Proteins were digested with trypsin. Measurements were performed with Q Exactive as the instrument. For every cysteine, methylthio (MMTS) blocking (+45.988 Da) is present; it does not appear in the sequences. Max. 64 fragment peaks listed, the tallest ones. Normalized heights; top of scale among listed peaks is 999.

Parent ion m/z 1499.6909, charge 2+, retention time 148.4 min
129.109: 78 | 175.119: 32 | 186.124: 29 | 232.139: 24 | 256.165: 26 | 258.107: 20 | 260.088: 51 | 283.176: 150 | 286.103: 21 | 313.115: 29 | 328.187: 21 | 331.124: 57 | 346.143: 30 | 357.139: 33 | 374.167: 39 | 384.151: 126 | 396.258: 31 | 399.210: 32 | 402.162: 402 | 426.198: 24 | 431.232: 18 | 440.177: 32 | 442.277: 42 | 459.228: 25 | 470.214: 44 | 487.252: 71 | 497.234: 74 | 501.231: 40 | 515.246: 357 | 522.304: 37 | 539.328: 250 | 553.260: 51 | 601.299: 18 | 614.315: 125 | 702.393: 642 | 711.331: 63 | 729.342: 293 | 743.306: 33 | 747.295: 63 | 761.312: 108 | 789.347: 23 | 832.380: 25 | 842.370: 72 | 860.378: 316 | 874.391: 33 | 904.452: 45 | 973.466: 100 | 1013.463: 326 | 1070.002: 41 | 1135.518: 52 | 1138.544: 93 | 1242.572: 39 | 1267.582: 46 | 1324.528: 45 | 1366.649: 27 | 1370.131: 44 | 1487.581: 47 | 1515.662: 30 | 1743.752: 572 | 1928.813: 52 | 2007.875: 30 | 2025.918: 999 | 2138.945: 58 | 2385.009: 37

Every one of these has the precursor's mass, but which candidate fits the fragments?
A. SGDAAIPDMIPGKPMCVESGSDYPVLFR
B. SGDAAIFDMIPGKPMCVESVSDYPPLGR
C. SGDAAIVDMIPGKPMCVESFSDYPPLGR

Selected: C, SGDAAIVDMIPGKPMCVESFSDYPPLGR. Compare the matched b and y ions: 7 for A, 12 for B and 24 for C.

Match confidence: 99%
Assigned peaks: 175.119 = y1, 186.124 = internal-GK, 232.139 = y2, 256.165 = internal-AAI, 258.107 = internal-DAA, 260.088 = b3, 283.176 = internal-PGK, 313.115 = b4-18, 328.187 = internal-IVD, 331.124 = b4, 346.143 = internal-VDM, 374.167 = a5, 384.151 = b5-18, 396.258 = internal-IPGK, 402.162 = b5, 442.277 = y4, 459.228 = internal-IVDM, 487.252 = a6, 497.234 = b6-18, 515.246 = b6, 522.304 = y5-17, 539.328 = y5, 614.315 = b7, 702.393 = y6, 711.331 = b8-18, 729.342 = b8, 832.380 = a9, 842.370 = b9-18, 860.378 = b9, 904.452 = y8, 973.466 = b10, 1013.463 = y18^2+, 1070.002 = y19^2+, 1135.518 = y20^2+, 1138.544 = y10, 1242.572 = y22^2+, 1267.582 = y11, 1366.649 = y12, 1515.662 = y13, 1743.752 = y15, 2025.918 = y18